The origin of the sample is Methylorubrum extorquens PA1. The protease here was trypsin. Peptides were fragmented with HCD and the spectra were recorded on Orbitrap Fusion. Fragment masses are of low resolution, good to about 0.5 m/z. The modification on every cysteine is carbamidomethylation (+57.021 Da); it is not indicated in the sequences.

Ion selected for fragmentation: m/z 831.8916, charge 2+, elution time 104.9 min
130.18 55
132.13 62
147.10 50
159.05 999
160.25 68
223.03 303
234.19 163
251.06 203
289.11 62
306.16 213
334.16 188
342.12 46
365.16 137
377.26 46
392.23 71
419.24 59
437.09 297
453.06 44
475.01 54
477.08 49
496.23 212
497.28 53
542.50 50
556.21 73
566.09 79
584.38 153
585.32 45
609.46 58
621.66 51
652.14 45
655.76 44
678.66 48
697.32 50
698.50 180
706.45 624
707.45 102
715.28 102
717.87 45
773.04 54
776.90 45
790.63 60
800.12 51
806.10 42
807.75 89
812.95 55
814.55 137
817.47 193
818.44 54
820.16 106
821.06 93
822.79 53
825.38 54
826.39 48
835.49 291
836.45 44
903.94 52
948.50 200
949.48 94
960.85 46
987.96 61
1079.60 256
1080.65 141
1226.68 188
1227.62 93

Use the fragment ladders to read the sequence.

Precursor: m/z 831.8916; charge: 2+; neutral mass: 1661.769 Da.

For the y series, read from the C-terminus and start from water plus a proton (19.018):
y1 147.10: +128.08 = K/Q
y2 234.19: +87.09 = S
y3 365.16: +130.97 = M
y4 496.23: +131.07 = M
y5 609.46: +113.23 = L/I
y6 706.45: +96.99 = P
y7 835.49: +129.04 = E
y8 948.50: +113.01 = L/I
y9 1079.60: +131.10 = M
y10 1226.68: +147.08 = F
MH+ minus the last y ion: 436.10 = residues left unassigned

b ions in order from the N-terminus, measured from a proton (1.007):
b2 251.06: +250.05 = a gap consistent with H + L/I, or S + Y
b3 437.09: +186.03 = W
b4 584.38: +147.29 = F
b5 715.28: +130.90 = M

Reading, N- to C-terminus: <250.05>WFMLEPLMMS(K/Q) (unresolved stretches are given as masses). L = Leu or Ile.

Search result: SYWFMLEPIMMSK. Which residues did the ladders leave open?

- SY: calculated 250.095, observed 250.05
The peptide's calculated mass is 1661.766 Da.

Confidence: 99%
Peak identities:
  147.10 y1
  234.19 y2
  365.16 y3
  496.23 y4
  609.46 y5
  706.45 y6
  835.49 y7
  948.50 y8
  475.01 y8^2+
  1079.60 y9
  1226.68 y10
  251.06 b2
  437.09 b3
  584.38 b4
  715.28 b5
  130.18 y1-NH3
  817.47 y7-H2O
  419.24 b3-H2O
  697.32 b5-H2O
  223.03 a2
  556.21 a4
  159.05 imm W
  497.28 y4 isotope
  585.32 b4 isotope
  707.45 y6 isotope
  836.45 y7 isotope
  949.48 y8 isotope
  1080.65 y9 isotope
  1227.62 y10 isotope